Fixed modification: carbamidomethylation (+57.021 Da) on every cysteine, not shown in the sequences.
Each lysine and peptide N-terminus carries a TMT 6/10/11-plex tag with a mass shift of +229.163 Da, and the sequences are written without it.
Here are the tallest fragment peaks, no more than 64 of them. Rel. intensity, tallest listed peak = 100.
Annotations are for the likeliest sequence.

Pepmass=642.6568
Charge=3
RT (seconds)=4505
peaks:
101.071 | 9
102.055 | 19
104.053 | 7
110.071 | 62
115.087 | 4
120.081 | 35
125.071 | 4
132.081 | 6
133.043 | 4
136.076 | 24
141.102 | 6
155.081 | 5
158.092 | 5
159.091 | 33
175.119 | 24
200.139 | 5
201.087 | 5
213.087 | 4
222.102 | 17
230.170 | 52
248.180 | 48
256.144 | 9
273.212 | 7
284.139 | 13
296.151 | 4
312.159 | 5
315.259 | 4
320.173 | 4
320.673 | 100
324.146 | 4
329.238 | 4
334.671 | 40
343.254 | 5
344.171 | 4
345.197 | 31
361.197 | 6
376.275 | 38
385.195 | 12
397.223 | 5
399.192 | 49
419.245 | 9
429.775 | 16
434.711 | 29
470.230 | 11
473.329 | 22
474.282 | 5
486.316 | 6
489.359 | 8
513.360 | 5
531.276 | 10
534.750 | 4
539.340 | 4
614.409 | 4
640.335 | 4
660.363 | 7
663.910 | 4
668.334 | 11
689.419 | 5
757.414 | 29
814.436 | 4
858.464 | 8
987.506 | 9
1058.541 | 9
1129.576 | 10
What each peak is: [(175.12, "y1 +R"), (361.20, "y2 +W"), (474.28, "y3 +L"), (660.36, "y4 +W"), (757.41, "y5 +P"), (858.46, "y6 +T"), (987.51, "y7 +E"), (1058.54, "y8 +A"), (1129.58, "y9 +A"), (345.20, "b1 +D"), (531.28, "b2 +W"), (668.33, "b3 +H"), (334.67, "b3^2"), (399.19, "b4^2 +E"), (434.71, "b5^2 +A"), (470.23, "b6^2 +A"), (534.75, "b7^2 +E"), (158.09, "y1-17"), (344.17, "y2-17"), (640.34, "a3"), (201.09, "int EA"), (256.14, "int PW-28"), (284.14, "int PW"), (296.15, "int WH-28"), (324.15, "int WH"), (397.22, "int PWL"), (102.06, "Imm-E"), (110.07, "Imm-H"), (159.09, "Imm-W"), (230.17, "whole tag")]
Leading candidate: DWHEAAETPWLWR
Certainty: 99%
Theoretical neutral mass: 1924.9423 Da | Explained intensity: 53% | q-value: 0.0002 | Protein match: Si:ch73-142c19.1 (fbxw12, I3KKN6) | Measured neutral mass: 1924.949 Da | Residues the ladder does not order: none

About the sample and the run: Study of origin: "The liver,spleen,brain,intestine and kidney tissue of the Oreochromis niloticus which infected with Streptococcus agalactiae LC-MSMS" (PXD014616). The sample originates from Oreochromis niloticus niloticus. Protein digestion was performed with trypsin. Note that the data were acquired on Q Exactive with HCD fragmentation.